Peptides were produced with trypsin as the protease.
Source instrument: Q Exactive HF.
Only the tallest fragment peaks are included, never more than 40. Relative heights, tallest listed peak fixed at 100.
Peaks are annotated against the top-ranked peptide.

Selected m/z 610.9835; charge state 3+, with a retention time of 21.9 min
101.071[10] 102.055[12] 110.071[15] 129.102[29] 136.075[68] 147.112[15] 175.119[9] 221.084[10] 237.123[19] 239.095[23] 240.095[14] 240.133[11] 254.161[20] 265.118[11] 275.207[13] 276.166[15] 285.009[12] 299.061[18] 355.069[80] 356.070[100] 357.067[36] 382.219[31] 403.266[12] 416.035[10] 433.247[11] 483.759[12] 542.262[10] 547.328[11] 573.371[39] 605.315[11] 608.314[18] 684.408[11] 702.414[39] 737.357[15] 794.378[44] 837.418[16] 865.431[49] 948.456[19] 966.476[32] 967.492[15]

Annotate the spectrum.
101.071 Imm-Q, 102.055 Imm-E, 129.102 y1-H2O, 136.075 Imm-Y, 147.112 y1, 237.123 int. TY-CO, 254.161 b2, 265.118 int. TY, 275.207 y2, 382.219 b3, 403.266 y3, 573.371 y5, 608.314 b5, 684.408 y6-H2O, 702.414 y6, 737.357 b6, 794.378 b7, 948.456 b9-H2O

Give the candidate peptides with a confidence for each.
RPQPEEGATYEGIQKK
Conf.: 0.99
Alternative assignments: none close

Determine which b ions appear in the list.
b2, b3, b5, b6 and b7.

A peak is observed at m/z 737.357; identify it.
The peak at m/z 737.357 belongs to b6, i.e. the first 6 residues (RPQPEE), charge 1+.